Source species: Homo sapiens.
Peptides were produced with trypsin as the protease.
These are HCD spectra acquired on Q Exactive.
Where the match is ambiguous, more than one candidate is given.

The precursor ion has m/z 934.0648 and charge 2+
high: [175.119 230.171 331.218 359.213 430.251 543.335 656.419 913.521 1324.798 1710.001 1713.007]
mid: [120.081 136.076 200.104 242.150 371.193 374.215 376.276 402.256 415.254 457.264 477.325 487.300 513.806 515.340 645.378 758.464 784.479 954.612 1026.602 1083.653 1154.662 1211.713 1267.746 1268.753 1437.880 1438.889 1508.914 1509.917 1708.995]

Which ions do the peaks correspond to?
175.119 -> y1 | 374.215 -> y3 | 487.300 -> y4 | 954.612 -> y8 | 1083.653 -> y9 | 1211.713 -> y10 | 1324.798 -> y11 | 1437.880 -> y12 | 1508.914 -> y13 | 359.213 -> b1 | 430.251 -> b2 | 543.335 -> b3 | 656.419 -> b4 | 784.479 -> b5 | 913.521 -> b6 | 1026.602 -> b7 | 1154.662 -> b8 | 1267.746 -> b9 | 331.218 -> a1 | 402.256 -> a2 | 515.340 -> a3 | 200.104 -> internal AQ | 242.150 -> internal LQ | 371.193 -> internal LQE | 230.171 -> intact tag | 1268.753 -> b9 13C | 1438.889 -> y12 13C | 1509.917 -> y13 13C

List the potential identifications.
{"(+229.16)-EALLQELQLIIAQR": "99%"}

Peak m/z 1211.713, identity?
That peak, m/z 1211.713, is y10: the last 10 residues (QELQLIIAQR), charge 1+.